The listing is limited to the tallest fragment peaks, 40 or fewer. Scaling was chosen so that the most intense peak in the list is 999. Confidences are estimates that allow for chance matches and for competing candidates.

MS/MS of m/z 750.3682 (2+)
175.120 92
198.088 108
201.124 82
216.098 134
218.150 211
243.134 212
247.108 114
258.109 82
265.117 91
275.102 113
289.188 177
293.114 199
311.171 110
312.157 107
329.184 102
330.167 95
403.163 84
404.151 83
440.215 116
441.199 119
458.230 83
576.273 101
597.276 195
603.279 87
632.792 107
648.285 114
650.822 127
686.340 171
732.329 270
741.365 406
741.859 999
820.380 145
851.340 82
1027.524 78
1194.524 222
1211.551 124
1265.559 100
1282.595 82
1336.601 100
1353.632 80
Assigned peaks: 218.150 [y2+ +AK], 289.188 [y3+ +A], 1027.524 [y10+], 650.822 [y12++ +C(+57.02)I], 686.340 [y13++ +A], 1211.551 [b11+], 1282.595 [b12+ +A], 1353.632 [b13+ +A], 201.124 [y2-NH3+], 820.380 [b7-NH3+], 1194.524 [b11-NH3+], 597.276 [b11-H2O++], 1265.559 [b12-NH3+], 632.792 [b12-H2O++], 1336.601 [b13-NH3+], 741.365 [p-H2O++], 741.859 [p-NH3++], 258.109 [internal DAA], 329.184 [internal AVTG]
ID: QAC(+57.02)IH(+57.02)AVTGTDAAK (prob. 0.35); or something else (prob. 0.65)
Measured neutral mass: 1498.722 Da

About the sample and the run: Sample species: Bombyx mori. Experimental condition: material: whole animal; time: pupa, day 3 post-pupation; stage: pupa. The peptides come from proteins digested with trypsin. Spectra from Orbitrap Exploris 480, fragmentation method HCD.